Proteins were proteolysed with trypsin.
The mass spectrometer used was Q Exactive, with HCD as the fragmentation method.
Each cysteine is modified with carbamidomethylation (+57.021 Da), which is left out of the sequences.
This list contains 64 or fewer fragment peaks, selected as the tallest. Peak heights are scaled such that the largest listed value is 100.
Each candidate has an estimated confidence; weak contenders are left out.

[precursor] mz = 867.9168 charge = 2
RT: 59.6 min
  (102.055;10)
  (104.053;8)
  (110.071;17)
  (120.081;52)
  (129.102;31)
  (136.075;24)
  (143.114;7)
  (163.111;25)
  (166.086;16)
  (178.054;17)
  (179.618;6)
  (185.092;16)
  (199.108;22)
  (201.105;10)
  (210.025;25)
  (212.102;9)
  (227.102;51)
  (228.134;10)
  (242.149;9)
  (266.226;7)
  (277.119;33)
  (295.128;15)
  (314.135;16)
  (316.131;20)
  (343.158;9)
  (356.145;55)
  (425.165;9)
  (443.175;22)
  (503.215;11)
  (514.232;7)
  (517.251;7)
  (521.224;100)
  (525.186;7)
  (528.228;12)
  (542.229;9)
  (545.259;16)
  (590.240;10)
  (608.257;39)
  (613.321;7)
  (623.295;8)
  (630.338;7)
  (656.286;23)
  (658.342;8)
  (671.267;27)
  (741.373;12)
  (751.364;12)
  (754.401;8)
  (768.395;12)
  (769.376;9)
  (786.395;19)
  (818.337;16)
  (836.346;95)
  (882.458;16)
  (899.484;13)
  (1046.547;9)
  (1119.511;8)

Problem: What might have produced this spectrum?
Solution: LQTTDNLLPMSPEEF
Match probability: 99%
Lower-ranked matches: none in contention

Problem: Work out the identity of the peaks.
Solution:
521.22	y(4)
836.35	y(7)
356.15	internal PEE
120.08	F immonium
227.10	internal PE
608.26	y(5)
277.12	y(2)-H2O
671.27	internal PMSPEE
656.29	b(6)-NH3
199.11	internal PE-CO
443.18	internal SPEE
316.13	internal PMS
786.40	b(7)
185.09	internal SP
166.09	y(1)
882.46	b(8)-NH3
818.34	y(7)-H2O
314.14	internal SPE
295.13	y(2)
899.48	b(8)
768.40	b(7)-H2O
503.22	y(4)-H2O
590.24	y(5)-H2O
102.06	E immonium
228.13	internal NL
343.16	internal DNL
769.38	b(7)-NH3
242.15	b(2)
542.23	internal PMSPE
104.05	M immonium

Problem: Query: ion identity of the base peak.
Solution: The m/z 521.224 peak is y(4), meaning the last 4 residues (PEEF), charge 1+.

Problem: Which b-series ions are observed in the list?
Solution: b2, b7 and b8.

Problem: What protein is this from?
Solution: Signal transducer and activator of transcription 1-alpha/beta (STAT1, P42224), residues 717 to 731.